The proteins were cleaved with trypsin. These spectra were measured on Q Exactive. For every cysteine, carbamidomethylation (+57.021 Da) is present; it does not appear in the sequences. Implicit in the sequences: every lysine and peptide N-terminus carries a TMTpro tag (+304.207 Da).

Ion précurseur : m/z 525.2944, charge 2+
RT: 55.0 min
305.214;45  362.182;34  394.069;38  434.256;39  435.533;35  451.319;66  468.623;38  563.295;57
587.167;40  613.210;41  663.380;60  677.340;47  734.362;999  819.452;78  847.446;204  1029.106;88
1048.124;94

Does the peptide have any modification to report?
No reportable modification.

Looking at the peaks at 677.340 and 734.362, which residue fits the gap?
Spacing 57.022 -> glycine (G), residue mass 57.021.

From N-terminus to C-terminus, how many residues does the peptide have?
Peptide length = 7 residues.

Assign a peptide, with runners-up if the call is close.
EENGLAL (confidence 95%)

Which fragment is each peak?
434.256: b1 | 563.295: b2 | 677.340: b3 | 734.362: b4 | 847.446: b5 | 819.452: a5 | 305.214: intact tag

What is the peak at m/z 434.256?
The identity of the m/z 434.256 peak is b1: the first residue (E), charge 1+.

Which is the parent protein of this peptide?
Urokinase-type plasminogen activator (PLAU, P00749), residues 425 to 431.

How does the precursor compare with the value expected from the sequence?
The deviation from the calculated m/z of 525.2935 is +1.6 ppm.

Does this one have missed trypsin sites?
None present.